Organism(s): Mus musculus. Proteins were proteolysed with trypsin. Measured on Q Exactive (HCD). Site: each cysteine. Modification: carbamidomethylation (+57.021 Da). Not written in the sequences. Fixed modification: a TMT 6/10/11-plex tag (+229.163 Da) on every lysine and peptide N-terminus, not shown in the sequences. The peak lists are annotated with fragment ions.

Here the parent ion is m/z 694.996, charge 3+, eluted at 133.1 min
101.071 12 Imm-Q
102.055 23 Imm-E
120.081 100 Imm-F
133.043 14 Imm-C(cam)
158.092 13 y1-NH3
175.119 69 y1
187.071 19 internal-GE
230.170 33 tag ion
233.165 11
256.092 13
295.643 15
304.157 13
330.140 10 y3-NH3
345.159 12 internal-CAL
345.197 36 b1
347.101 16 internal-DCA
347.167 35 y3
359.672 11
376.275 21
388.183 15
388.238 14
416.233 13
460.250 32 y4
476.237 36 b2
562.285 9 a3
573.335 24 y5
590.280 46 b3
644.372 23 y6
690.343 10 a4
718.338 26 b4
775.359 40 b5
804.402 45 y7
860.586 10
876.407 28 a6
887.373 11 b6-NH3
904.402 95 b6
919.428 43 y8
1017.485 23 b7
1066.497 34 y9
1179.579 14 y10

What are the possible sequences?
DMNQGELFDCALLGDR, probability 99%

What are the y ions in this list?
y1, y3, y4, y5, y6, y7, y8, y9 and y10.

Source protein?
Deubiquitinating protein VCPIP1 (Vcpip1, Q8CDG3), residues 150 to 165.

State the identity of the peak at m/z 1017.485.
What appears at m/z 1017.485 is b7, namely the first 7 residues (DMNQGEL), charge 1+.

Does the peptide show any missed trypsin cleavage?
No missed cleavages.